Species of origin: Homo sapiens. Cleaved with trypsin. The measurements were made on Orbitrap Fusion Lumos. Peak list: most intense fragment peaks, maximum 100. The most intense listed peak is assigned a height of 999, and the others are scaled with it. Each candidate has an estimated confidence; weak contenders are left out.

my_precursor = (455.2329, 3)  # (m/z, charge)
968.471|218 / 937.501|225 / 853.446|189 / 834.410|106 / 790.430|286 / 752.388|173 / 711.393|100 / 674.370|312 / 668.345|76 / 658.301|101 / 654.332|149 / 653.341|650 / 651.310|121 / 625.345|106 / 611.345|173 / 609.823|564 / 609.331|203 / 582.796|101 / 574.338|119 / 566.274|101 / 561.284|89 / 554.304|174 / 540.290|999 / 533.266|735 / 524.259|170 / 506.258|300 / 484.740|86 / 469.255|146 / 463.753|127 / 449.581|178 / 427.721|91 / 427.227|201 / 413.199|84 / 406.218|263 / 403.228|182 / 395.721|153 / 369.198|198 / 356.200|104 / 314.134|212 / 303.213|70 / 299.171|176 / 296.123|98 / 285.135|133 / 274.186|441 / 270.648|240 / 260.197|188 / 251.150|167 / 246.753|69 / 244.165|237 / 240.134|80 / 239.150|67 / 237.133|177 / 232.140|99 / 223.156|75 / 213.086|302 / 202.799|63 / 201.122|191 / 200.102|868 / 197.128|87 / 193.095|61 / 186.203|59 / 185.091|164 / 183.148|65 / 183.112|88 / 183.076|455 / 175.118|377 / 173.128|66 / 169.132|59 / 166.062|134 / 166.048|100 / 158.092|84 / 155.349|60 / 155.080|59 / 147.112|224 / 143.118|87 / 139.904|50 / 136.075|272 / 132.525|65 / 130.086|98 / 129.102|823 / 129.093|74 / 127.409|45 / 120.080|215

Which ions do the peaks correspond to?
y1 +R at 175.12, y2 +G at 232.14, y3 +H at 369.20, y4 +H at 506.26, y6 +VF at 752.39, y7 +T at 853.45, y7^2 at 427.23, y8 +D at 968.47, y8^2 at 484.74, y9^2 +P at 533.27, y10^2 +V at 582.80, b2 +AQ at 200.10, b3 +V at 299.17, y1-NH3 at 158.09, y9-H2O^2 at 524.26, b2-NH3 at 183.08, internal PDT-H2O at 296.12, internal PDT at 314.13, imm F at 120.08

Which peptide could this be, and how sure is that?
AQVPDTVFHHGR [0.99]
Apparently also in the isolation window: KQGIFHIHEVR (3+, m/z 455.26): y2 at 274.19, y3 at 403.23, y4 at 540.29, b5 at 574.34, b6 at 711.39, y6 at 790.43, y7 at 937.50